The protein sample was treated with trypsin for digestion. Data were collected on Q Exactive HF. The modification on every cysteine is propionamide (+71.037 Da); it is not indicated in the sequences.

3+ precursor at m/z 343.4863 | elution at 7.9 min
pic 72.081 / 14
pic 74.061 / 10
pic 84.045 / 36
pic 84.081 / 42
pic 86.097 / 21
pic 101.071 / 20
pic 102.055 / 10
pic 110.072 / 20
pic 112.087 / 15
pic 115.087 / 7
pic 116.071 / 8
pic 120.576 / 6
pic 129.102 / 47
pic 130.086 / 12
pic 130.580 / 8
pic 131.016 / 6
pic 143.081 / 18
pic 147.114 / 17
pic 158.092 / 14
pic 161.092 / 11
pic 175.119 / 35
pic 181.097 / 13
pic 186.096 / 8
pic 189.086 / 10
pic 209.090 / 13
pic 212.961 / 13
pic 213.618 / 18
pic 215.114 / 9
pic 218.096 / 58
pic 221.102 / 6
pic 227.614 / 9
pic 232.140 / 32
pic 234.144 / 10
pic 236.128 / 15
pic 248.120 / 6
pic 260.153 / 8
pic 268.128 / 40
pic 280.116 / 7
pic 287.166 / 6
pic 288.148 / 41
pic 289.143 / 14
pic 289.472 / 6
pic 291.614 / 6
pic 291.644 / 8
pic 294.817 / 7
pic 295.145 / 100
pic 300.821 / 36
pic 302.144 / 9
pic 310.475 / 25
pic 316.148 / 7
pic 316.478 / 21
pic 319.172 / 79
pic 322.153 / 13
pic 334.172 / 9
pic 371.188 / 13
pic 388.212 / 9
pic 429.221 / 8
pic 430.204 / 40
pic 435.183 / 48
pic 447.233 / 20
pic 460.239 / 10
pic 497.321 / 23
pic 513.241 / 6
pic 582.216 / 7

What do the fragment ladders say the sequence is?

Precursor m/z 343.4863 at 3+ works out to 1027.437 Da neutral mass.

Reading from the C-terminal end, the y series starts at water plus a proton (19.018):
y1 175.119: +156.101 = R
y2 232.140: +57.021 = G
y3 319.172: +87.032 = S
y4 447.233: +128.061 = Q
Difference between MH+ and the last y ion: 581.21 = residues not identified by this step

b ladder, starting at 1.007 for a proton, read from the N-terminus:
b2 288.148: +287.141 = a gap consistent with C(+71.04) + L/I, or M + R, or T + W
b3 435.183: +147.035 = M(+15.99)
b4 582.216: +147.033 = M(+15.99)

Reading, N- to C-terminus: <287.141>M[Oxidation]M[Oxidation]QSGR (unresolved stretches are given as masses).

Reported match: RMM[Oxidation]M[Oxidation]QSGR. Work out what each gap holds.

RM weighs 287.142, for the gap of 287.141.
Whole peptide: calculated 1027.436 Da, measured 1027.437.

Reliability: 0.90
Next best: RM[Oxidation]MM[Oxidation]QSGR [0.10]
Explained peaks (top candidate): 84.045 (immonium Q-NH3), 101.071 (immonium Q), 112.087 (immonium R-NH3), 158.092 (y1-NH3), 175.119 (y1), 209.090 (b3-H2O++), 215.114 (y2-NH3), 218.096 (b3++), 232.140 (y2), 260.153 (a2), 288.148 (b2), 291.614 (b4++), 302.144 (y3-NH3), 319.172 (y3), 322.153 (precursor-CH4SO+++), 371.188 (b3-CH4SO), 429.221 (y4-H2O), 430.204 (y4-NH3), 435.183 (b3), 447.233 (y4), 582.216 (b4)